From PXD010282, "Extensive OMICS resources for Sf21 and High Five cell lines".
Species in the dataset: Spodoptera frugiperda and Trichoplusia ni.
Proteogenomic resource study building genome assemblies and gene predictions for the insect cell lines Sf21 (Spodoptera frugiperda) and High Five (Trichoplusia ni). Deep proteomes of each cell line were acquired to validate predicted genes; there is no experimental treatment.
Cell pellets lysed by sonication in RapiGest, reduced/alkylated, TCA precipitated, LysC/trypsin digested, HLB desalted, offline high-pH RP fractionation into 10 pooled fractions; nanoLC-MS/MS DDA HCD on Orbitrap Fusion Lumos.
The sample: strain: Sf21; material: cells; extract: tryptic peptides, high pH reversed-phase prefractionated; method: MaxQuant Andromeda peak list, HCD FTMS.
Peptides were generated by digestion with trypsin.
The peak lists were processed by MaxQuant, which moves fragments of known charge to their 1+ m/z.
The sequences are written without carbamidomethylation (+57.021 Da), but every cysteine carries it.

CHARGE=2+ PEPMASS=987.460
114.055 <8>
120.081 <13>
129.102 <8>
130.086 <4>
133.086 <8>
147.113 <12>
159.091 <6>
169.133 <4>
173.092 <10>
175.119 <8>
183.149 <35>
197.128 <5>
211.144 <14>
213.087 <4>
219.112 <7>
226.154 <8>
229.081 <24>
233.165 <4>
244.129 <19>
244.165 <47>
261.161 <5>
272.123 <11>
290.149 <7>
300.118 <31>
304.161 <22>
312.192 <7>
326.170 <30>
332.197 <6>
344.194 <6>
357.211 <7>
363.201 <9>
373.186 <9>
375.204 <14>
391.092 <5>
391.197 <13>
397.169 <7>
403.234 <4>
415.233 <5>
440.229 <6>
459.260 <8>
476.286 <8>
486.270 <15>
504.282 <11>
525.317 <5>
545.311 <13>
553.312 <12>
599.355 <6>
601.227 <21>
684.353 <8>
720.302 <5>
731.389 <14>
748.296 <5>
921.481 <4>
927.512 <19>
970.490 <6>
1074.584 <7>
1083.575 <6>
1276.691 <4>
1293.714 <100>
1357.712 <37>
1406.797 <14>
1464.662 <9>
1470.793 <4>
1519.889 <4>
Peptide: (ac)-ADAPIDCDFPVWGLMPK
Est. probability: 99%
Formula: C90H132N20O26S2; Bonds covered: 12 of 16; Measured neutral mass: 1972.905 Da
Fragment matches: 147.113 is y1, 244.165 is y2, 375.204 is y3, 545.311 is y5, 731.389 is y6, 927.512 is y8, 1074.584 is y9, 1464.662 is y12, 114.055 is b1, 229.081 is b2, 300.118 is b3, 397.169 is b4, 129.102 is y1-H2O, 130.086 is y1-NH3, 226.154 is y2-H2O, 272.123 is a3, 326.170 is int PID, 344.194 is int FPV, 391.092 is int DCD, 440.229 is int PVWG, 553.312 is int PVWGL, 601.227 is int PIDCD, 684.353 is int PVWGLM, 748.296 is int PIDCDF, 120.081 is Imm-F, 159.091 is Imm-W